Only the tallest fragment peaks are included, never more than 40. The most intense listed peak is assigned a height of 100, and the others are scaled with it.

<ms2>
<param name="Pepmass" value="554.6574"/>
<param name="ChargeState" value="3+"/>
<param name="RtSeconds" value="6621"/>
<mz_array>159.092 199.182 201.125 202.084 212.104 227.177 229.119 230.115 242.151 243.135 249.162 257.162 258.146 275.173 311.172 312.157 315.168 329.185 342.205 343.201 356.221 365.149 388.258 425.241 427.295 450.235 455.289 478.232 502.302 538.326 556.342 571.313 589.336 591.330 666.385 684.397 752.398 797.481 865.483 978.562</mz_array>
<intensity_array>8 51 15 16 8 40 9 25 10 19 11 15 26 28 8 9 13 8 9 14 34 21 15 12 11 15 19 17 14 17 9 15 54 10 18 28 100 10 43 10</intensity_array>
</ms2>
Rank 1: ILEVTQILYSNIQK - 0.99
PTMs: none; Cleavages seen: 11 of 13; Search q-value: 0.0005; Residues whose order the peaks leave open: Q13-K14
Annotation: 752.40 y6, 589.34 y5, 199.18 a2, 865.48 y7, 227.18 b2, 356.22 b3, 275.17 y2, 684.40 b6, 258.15 y2-NH3, 230.12 internal TQ, 365.15 internal YSN, 243.14 internal LE, 455.29 b4, 666.39 b6-H2O, 538.33 b5-H2O, 478.23 internal LYSN, 202.08 internal SN, 257.16 y2-H2O, 201.13 internal VT, 388.26 y3, 343.20 internal TQI, 502.30 y4, 315.17 internal SNI, 427.30 a4, 978.56 y8, 242.15 internal QI, 797.48 b7, 229.12 internal EV, 556.34 b5, 342.21 internal LEV, 212.10 internal TQ-H2O, 329.19 internal VTQ, 311.17 internal VTQ-H2O

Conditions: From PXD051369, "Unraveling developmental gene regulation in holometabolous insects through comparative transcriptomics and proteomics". Origin (species): Bombyx mori. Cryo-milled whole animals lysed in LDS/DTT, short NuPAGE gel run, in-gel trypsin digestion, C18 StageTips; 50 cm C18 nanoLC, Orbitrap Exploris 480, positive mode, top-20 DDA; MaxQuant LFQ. Sample details: material: whole animal; time: egg, freshly laid (white); stage: egg. Protease: trypsin. Note that the data were acquired on Orbitrap Exploris 480 with HCD fragmentation.